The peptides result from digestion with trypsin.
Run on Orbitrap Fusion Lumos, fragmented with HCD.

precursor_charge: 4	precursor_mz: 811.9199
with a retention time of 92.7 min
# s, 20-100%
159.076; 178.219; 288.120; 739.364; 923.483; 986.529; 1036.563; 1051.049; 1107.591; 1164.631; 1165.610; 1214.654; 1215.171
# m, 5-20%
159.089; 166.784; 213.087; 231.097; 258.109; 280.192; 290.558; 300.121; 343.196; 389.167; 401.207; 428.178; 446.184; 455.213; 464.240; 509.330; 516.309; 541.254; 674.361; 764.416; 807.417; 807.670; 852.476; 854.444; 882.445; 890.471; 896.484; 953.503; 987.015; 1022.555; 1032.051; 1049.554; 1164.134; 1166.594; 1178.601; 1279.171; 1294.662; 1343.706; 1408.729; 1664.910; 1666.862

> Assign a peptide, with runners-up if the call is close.
  TGETGIEETILEGHLGVTK[+114.0429]ELLAFQTSEK, probability 99%

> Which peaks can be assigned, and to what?
923.48 -> y8; 288.12 -> b3; 1107.59 -> y19++; 739.36 -> y6; 1165.61 -> y10; 1036.56 -> y9; 986.53 -> y17++; 159.08 -> b2; 1164.63 -> y20++ isotope; 1051.05 -> y18++; 1214.65 -> y21++; 1343.71 -> y23++; 807.42 -> precursor-H2O++++; 428.18 -> b5-H2O; 1279.17 -> y22++; 389.17 -> b4; 1164.13 -> y20++; 231.10 -> internal ET; 464.24 -> y4; 1664.91 -> y14; 446.18 -> b5; 213.09 -> internal ET-H2O; 807.67 -> precursor-NH3++++; 541.25 -> b6-H2O

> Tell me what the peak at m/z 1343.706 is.
The peak at m/z 1343.706 is y23++: the last 23 residues (EETILEGHLGVTKELLAFQTSEK), charge 2+.

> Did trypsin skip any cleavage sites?
No.